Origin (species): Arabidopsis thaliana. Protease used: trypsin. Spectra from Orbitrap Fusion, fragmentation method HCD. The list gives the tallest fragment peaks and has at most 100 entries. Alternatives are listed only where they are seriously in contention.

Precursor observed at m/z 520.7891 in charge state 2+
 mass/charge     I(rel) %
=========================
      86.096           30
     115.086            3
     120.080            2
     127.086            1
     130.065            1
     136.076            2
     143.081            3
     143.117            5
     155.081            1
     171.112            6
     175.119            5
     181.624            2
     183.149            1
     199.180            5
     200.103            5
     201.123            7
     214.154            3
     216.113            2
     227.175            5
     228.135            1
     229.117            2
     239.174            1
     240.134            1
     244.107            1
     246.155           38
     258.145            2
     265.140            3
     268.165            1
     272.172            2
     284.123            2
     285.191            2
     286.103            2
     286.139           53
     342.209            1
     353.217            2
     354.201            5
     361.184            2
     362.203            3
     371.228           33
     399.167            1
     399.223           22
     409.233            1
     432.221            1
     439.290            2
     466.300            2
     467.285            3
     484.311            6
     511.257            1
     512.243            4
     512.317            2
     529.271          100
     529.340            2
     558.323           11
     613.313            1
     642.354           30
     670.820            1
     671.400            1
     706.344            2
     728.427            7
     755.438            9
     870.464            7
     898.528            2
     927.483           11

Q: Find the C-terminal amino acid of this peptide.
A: Arginine, symbol R.

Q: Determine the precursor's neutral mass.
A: 1039.564 Da, which is the difference m/z − 1.00728 multiplied by 2.

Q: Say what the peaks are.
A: {"175.119": "y1 +R", "246.155": "y2 +A", "361.184": "y3 +D", "432.221": "y4 +A", "529.271": "y5 +P", "265.140": "y5^2", "642.354": "y6 +I", "755.438": "y7 +I", "870.464": "y8 +D", "927.483": "y9 +G", "171.112": "b2 +LG", "286.139": "b3 +D", "399.223": "b4 +I", "511.257": "y5-H2O", "512.243": "y5-NH3", "143.117": "a2", "258.145": "a3", "371.228": "a4", "199.180": "int II-CO", "201.123": "int DI-CO", "227.175": "int II", "229.117": "int DI", "284.123": "int PAD", "86.096": "immonium L/I"}

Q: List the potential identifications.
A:
  LGDIIPADAR (confident)

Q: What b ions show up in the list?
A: b2, b3 and b4.